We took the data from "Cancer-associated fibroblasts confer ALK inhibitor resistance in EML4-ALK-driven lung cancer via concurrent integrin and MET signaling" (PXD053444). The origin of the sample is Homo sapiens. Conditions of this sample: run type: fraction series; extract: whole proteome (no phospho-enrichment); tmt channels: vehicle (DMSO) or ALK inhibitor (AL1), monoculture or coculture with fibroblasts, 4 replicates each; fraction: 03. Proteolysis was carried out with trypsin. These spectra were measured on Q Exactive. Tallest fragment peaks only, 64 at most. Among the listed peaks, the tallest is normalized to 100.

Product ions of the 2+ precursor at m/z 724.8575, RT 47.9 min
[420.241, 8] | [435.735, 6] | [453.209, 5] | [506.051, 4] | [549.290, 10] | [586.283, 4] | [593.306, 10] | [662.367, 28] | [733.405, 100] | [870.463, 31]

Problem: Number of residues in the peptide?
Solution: A total of 10 residues.

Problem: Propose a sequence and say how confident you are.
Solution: (+304.21)-DEIAHISDMN
Confidence in the match: 99%

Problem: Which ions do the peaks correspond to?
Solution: b1+ at 420.241, b5++ at 435.735, internal HISD at 453.209, b8++ at 593.306, b3+ at 662.367, b4+ at 733.405, b5+ at 870.463

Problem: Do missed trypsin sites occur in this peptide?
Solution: There are none.